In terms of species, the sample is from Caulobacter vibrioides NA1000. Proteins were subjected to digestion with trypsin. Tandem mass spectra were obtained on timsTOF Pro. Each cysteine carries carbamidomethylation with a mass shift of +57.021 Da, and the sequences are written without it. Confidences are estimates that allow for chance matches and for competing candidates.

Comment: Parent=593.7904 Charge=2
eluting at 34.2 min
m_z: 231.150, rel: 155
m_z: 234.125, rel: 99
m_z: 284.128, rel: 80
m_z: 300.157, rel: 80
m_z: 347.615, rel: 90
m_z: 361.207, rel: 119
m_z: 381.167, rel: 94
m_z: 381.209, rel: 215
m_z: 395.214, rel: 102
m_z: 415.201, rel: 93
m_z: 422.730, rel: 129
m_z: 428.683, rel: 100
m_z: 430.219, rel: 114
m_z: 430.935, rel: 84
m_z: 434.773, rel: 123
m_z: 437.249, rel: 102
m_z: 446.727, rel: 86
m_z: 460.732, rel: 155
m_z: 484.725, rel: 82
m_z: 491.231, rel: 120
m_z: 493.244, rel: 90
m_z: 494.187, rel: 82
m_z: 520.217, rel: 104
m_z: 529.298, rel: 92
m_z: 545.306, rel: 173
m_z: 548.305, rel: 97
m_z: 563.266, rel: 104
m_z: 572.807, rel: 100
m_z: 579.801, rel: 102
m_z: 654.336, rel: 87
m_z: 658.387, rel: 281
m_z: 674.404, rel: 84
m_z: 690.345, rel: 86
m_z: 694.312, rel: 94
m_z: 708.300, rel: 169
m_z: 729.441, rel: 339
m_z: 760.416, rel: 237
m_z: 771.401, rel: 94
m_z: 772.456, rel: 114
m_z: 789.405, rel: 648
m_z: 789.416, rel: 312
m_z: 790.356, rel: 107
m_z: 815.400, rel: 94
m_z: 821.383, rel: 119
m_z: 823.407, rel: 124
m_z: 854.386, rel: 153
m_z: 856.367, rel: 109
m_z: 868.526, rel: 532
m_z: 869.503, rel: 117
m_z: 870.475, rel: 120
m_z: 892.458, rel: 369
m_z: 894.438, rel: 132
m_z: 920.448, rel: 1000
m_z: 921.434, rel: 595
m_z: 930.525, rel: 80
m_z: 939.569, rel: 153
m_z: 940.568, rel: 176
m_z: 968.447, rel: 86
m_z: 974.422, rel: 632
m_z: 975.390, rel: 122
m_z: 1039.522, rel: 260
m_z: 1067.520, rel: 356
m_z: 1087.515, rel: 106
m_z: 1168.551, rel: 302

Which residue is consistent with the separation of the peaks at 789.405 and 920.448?
A residue mass of 131.040, that of methionine (M), matches the observed gap of 131.043.

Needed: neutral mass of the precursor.
From (m/z − 1.00728) × 2 we get 1185.566 Da.

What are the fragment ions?
b6^2 at 395.21; b7^2 at 460.73; b4 at 529.30; b6-H2O at 771.40; b6 at 789.41; a7 at 892.46; b7 at 920.45; y7 at 974.42; a8 at 1039.52; b8 at 1067.52; y8 at 1087.52

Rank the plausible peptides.
VICRPYMFT - 99%

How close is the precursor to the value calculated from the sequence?
Theoretical m/z 593.7910; mass error -1.0 ppm.

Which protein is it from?
Serine palmitoyltransferase (spt, A0A0H3C7E9), residues 265 to 273.

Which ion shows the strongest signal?
m/z 920.448 = b7; the first 7 residues (VICRPYM), charge 1+.

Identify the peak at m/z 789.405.
The ion b6 gives the peak at m/z 789.405; it corresponds to the first 6 residues (VICRPY), charge 1+.